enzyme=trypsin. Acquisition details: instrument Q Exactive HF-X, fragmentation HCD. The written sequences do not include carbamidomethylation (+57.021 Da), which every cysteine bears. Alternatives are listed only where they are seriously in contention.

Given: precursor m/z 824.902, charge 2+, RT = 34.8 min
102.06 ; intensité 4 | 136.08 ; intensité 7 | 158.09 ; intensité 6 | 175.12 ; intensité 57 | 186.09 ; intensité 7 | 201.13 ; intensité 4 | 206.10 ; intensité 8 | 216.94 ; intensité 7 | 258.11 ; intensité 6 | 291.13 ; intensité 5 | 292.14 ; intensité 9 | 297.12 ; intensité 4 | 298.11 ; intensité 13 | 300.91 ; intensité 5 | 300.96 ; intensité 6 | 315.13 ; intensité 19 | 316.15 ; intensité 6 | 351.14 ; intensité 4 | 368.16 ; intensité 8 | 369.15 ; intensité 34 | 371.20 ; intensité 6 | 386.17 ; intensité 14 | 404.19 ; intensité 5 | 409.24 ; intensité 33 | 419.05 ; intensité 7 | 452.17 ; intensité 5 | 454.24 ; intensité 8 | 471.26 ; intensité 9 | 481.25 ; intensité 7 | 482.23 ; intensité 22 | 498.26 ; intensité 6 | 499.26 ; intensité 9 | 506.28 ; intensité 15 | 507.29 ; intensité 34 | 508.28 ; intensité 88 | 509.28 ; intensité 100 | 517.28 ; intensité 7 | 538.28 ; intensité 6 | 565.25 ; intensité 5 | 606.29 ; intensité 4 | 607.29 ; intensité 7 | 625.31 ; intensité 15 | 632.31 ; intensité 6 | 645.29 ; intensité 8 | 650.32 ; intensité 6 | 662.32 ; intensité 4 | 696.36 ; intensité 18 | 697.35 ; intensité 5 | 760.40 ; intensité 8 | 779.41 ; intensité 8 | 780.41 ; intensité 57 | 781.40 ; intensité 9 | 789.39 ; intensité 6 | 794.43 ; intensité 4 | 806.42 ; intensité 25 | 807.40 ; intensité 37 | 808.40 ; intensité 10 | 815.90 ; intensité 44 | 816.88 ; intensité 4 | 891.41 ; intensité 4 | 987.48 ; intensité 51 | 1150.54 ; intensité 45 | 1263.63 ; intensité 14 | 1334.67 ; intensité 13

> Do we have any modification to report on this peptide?
None to report.

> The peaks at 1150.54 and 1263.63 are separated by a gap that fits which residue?
The difference is 113.09, which corresponds to leucine or isoleucine (L/I), residue mass 113.08.

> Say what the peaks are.
102.06 = imm. E, 136.08 = imm. Y, 158.09 = a2, 175.12 = y1, 186.09 = b2, 258.11 = int(GEA), 292.14 = int(YQ), 297.12 = b3-H2O, 298.11 = b3-NH3, 315.13 = b3, 368.16 = b4-H2O, 369.15 = b4-NH3, 371.20 = int(GEAL), 386.17 = b4, 409.24 = y3, 481.25 = b5-H2O, 482.23 = b5-NH3, 538.28 = y4, 625.31 = y5, 645.29 = b6-NH3, 662.32 = b6, 696.36 = y6, 815.90 = precursor-H2O^2, 987.48 = y8, 1150.54 = y9, 1263.63 = y10, 1334.67 = y11

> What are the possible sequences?
QGEALYYQASEPHR (prob. 99%)

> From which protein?
Putative transcriptional regulatorCro/CI family (BTBSAS_10139, A0A1D2LEF7, Brochothrix thermosphacta), residues 147 to 160.

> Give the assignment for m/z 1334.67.
The peak at m/z 1334.67 comes from y11, that is, the last 11 residues (ALYYQASEPHR), charge 1+.

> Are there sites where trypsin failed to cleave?
No missed sites.

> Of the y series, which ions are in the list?
y1, y3, y4, y5, y6, y8, y9, y10 and y11.